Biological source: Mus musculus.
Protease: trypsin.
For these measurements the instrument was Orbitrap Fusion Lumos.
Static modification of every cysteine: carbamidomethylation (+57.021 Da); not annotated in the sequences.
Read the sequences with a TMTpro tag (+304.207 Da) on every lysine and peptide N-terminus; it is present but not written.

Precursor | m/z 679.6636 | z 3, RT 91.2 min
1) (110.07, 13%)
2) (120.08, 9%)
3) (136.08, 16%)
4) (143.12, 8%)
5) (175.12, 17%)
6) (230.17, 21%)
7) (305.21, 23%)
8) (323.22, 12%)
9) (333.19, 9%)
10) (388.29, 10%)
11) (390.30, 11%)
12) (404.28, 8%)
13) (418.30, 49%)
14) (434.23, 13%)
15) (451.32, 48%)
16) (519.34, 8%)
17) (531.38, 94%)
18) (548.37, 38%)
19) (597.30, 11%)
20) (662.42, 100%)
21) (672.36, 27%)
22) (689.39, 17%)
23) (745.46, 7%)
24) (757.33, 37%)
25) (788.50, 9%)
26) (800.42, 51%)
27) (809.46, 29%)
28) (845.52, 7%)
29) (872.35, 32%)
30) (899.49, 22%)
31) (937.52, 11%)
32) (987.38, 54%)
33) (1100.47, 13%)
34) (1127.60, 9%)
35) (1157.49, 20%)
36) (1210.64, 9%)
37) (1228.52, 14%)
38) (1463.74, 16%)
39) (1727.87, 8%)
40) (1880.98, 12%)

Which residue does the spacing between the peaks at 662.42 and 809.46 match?
The spacing comes out at 147.04. That corresponds to methionine (M) with oxidation, residue mass 147.04.

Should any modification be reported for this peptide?
Yes, list oxidation on M4.

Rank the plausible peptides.
LLMM(+15.99)AGIDDCYTSAR
Assignment confidence: very high

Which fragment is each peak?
{"y1": 175.12, "y3": 333.19, "y4": 434.23, "y5": 597.30, "y6": 757.33, "y7": 872.35, "y8": 987.38, "y9": 1100.47, "y10": 1157.49, "y11": 1228.52, "b1": 418.30, "b2": 531.38, "b3": 662.42, "b4": 809.46, "b6": 937.52, "b4-CH4SO": 745.46, "a1": 390.30, "Imm-Y": 136.08, "cleaved tag": 305.21}
Probable co-eluting peptide: ETHQVLDTLFPK (3+), giving y1 451.32, y2 548.37, b3 672.36, b4 800.42, b5 899.49, b7 1127.60